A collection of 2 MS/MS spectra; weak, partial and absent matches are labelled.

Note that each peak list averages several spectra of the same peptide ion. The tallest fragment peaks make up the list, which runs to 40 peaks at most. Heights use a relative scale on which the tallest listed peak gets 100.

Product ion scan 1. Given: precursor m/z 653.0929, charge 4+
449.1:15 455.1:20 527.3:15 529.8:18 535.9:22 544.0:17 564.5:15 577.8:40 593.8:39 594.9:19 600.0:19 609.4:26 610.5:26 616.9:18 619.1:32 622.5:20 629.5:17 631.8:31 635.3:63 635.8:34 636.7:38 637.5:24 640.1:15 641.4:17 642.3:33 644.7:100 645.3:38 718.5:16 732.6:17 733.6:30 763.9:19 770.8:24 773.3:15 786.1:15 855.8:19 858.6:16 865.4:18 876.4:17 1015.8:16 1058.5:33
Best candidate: WLLAAAGVEFEEKFIKSAEDLDK
How sure: about even
Competing matches: none
Ion assignments:
527.3  a5
619.1  y5
1058.5  b10

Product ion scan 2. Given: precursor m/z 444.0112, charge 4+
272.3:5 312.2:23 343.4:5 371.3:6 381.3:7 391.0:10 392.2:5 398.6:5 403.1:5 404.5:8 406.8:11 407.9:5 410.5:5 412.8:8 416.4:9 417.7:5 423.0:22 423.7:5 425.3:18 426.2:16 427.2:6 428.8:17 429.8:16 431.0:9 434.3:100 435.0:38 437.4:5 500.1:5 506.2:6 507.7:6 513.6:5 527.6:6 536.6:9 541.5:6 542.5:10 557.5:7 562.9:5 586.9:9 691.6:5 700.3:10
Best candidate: IRTTETQVLVASAQKK
How sure: highly likely
Competing matches: none
Chemical formula: C76H137N23O25 | Share of listed intensity explained: 18% | Bonds covered: 5 of 15 | Organism: Homo sapiens
Ion assignments:
371.3  b3
423.0  y8^2
435.0  y12^3
536.6  y10^2
586.9  y11^2

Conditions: Source organism: Homo sapiens. Peptides were fragmented with CID. Fragment masses are of low resolution, good to about 0.5 m/z.